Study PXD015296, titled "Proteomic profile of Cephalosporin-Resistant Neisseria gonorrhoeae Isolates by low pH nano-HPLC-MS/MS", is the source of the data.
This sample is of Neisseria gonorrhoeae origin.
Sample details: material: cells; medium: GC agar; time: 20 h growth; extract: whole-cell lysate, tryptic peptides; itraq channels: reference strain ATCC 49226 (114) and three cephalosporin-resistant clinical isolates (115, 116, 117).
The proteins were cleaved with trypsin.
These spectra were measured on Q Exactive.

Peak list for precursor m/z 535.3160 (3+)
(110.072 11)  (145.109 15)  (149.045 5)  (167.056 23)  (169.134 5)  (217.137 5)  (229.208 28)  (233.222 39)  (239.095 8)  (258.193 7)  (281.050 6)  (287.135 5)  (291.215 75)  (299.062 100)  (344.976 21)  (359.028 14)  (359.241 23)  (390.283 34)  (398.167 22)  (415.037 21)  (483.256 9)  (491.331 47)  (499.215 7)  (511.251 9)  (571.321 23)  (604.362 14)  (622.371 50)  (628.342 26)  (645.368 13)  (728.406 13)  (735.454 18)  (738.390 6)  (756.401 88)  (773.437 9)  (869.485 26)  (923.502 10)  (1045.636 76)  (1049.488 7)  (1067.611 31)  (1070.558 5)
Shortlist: {"(+144.10)-ITPDGQIIMTVK(+144.10)": "confident, 99%"}
PTMs: an iTRAQ 4-plex tag on the N-terminus and an iTRAQ 4-plex tag on K12
Molecular formula: C66[13C]6H126N16[15N]2O20S
Monoisotopic mass: 1602.9258 Da
Intensity explained: 52%
Backbone bonds with an ion: 10 of 11
Observed mass: 1602.926 Da
Fragment ions: 145.109 is cleaved tag | 258.193 is b(1)+ | 291.215 is y(1)+ | 359.241 is b(2)+ | 390.283 is y(2)+ | 398.167 is internal PDGQ | 491.331 is y(3)+ | 511.251 is internal PDGQI | 571.321 is b(4)+ | 604.362 is y(4)-H2O+ | 622.371 is y(4)+ | 628.342 is b(5)+ | 728.406 is a(6)+ | 735.454 is y(5)+ | 738.390 is b(6)-H2O+ | 756.401 is b(6)+ | 869.485 is b(7)+